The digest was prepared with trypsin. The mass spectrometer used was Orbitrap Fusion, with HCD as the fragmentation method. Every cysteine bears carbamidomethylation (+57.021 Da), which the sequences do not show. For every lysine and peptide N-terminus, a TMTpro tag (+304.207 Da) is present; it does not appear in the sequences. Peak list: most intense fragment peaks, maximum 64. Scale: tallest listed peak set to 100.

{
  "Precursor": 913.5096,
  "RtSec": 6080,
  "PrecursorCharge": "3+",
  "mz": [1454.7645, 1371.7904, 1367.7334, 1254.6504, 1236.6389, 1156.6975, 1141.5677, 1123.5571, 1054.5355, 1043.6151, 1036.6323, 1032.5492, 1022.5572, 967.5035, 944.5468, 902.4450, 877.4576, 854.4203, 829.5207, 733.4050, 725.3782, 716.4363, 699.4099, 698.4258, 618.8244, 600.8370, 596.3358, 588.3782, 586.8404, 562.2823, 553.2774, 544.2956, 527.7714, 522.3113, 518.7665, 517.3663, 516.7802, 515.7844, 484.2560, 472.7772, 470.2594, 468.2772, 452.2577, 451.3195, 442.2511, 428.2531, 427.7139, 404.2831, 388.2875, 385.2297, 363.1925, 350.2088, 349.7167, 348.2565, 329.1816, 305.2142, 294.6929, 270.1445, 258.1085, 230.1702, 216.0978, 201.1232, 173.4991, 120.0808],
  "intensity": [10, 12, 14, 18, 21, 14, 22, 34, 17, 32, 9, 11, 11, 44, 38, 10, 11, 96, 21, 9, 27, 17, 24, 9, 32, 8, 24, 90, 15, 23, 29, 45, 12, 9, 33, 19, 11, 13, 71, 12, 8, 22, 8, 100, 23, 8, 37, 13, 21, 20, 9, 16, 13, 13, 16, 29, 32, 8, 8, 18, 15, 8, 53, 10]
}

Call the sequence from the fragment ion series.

A precursor at m/z 913.5096 with charge 3+ means a neutral mass of 2737.507 Da.

Start at 19.018 (water plus a proton) and follow the y series from the C-terminus:
y1 451.3195: +432.3017 = K(+304.21)
y2 588.3782: +137.0587 = H
y3 716.4363: +128.0581 = Q
y4 829.5207: +113.0844 = L/I
y5 944.5468: +115.0261 = D
y6 1043.6151: +99.0683 = V
y7 1156.6975: +113.0824 = L/I
y9 1371.7904: +215.0929 = a gap that fits N + T, or Q + S (order open)
Interval from the last y ion to the full peptide (MH+): 1366.72 = residues not identified by this step

With a proton (1.007) as the starting point, the b ladder from the N-terminus reads:
b1 468.2772: +467.2699 = Y with the terminal +304.21
b2 596.3358: +128.0586 = Q
b3 725.3782: +129.0424 = E
b4 854.4203: +129.0421 = E
b5 967.5035: +113.0832 = L/I
b6 1054.5355: +87.0320 = S
b7 1141.5677: +87.0322 = S
b8 1254.6504: +113.0827 = L/I
b9 1367.7334: +113.0830 = L/I
b10 1454.7645: +87.0311 = S

From b 1454.7645, y 1156.6975 and the neutral mass: 128.06 = Q

The matching sequence is YQEEISSLLSQIVDLQHK, which has a calculated mass of 2737.515 Da. These steps cannot tell L from I.

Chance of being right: 99%
Annotation:
  451.3195 y1
  854.4203 b4
  588.3782 y2
  967.5035 b5
  944.5468 y5
  1123.5571 b7-H2O
  294.6929 y2^2
  1043.6151 y6
  305.2142 tag ion
  725.3782 b3
  699.4099 y3-NH3
  596.3358 b2
  1141.5677 b7
  468.2772 b1
  1236.6389 b8-H2O
  829.5207 y4
  1254.6504 b8
  716.4363 y3
  1054.5355 b6
  329.1816 int LSQ
  350.2088 y3-NH3^2
  216.0978 int SQ
  1156.6975 y7
  1367.7334 b9
  472.7772 y5^2
  1371.7904 y9
  1454.7645 b10
  522.3113 y6^2
  698.4258 y3-H2O
  201.1232 int IS
  428.2531 int SQIV
  258.1085 int QE